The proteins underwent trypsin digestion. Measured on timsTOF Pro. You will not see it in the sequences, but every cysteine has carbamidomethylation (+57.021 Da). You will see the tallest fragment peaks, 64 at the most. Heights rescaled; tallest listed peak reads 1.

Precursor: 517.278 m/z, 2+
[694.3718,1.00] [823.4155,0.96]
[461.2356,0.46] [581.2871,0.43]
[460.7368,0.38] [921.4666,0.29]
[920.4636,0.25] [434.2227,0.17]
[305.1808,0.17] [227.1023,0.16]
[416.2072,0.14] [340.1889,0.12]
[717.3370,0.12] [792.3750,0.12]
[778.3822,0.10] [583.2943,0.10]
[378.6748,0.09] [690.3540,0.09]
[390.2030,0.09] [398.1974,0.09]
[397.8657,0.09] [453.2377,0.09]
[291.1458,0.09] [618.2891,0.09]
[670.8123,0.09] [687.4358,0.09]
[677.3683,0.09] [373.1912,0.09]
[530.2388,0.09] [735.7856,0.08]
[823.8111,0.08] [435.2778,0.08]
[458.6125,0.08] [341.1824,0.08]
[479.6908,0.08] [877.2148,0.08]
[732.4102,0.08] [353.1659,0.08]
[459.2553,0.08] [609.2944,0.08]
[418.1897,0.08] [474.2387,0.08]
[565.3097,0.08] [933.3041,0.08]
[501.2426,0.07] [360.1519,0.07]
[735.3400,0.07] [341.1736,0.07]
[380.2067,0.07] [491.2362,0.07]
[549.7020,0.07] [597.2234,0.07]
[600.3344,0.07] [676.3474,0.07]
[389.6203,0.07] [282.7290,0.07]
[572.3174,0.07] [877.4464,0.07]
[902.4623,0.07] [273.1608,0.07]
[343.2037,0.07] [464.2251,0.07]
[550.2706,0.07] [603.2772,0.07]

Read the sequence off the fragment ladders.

Precursor neutral mass is 1032.541 Da (m/z 517.278, charge state 2+).

y series, read from the C-terminus, starting from water plus a proton (19.018):
y ion 305.1808: +286.1630 = a stretch of undetermined residues
y ion 434.2227: +129.0419 = E
y ion 581.2871: +147.0644 = F
y ion 694.3718: +113.0847 = L/I
y ion 823.4155: +129.0437 = E
y ion 920.4636: +97.0481 = P
From the final y ion to the whole peptide (MH+): 113.09 = L/I

b ladder from the N-terminus, baseline proton = 1.007:
b ion 340.1889: +339.1816 = a stretch of undetermined residues
b ion 600.3344: +260.1455 = a mass that would fit F + L/I

What the steps support is LPELFE(286.1630 Da); they leave the rest open. Each L may be isoleucine.

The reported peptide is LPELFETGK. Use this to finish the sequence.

The gap of 286.1630 is TGK, calculated 286.164.
The peptide's calculated mass is 1032.549 Da.

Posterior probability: 99%
Interpreted peaks:
mz,ion
227.10,int(PE)
291.15,y5²⁺
305.18,y3
340.19,b3
416.21,y4-H2O
434.22,y4
460.74,y8²⁺
581.29,y5
600.33,b5
694.37,y6
717.34,int(PELFET)
823.42,y7
902.46,y8-H2O
920.46,y8
921.47,y8 isotope